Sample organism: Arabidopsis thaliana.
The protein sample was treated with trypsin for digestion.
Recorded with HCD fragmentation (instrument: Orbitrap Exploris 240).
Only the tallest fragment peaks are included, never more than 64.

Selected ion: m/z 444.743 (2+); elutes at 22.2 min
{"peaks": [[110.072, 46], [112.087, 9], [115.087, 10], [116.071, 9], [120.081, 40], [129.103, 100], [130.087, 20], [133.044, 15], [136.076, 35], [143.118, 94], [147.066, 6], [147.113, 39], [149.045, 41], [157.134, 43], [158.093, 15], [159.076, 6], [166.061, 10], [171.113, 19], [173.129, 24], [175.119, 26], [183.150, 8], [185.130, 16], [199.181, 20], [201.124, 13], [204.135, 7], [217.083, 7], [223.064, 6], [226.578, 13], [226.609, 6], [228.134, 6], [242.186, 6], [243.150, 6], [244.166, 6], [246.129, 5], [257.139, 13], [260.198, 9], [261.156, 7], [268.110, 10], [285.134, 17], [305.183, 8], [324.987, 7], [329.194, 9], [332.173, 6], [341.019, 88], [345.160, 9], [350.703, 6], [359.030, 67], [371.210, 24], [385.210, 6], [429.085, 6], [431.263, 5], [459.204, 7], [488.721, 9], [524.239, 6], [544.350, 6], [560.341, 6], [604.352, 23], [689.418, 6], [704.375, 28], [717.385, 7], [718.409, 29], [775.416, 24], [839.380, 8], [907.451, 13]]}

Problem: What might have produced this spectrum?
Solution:
* FHALC(cam)LK: 90%

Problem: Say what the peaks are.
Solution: y1 147.113 | y2 260.198 | y5 604.352 | y6^2+ 371.210 | b2 285.134 | y1-H2O 129.103 | y1-NH3 130.087 | y2-H2O 242.186 | a2 257.139 | imm H 110.072 | imm F 120.081 | imm C(cam) 133.044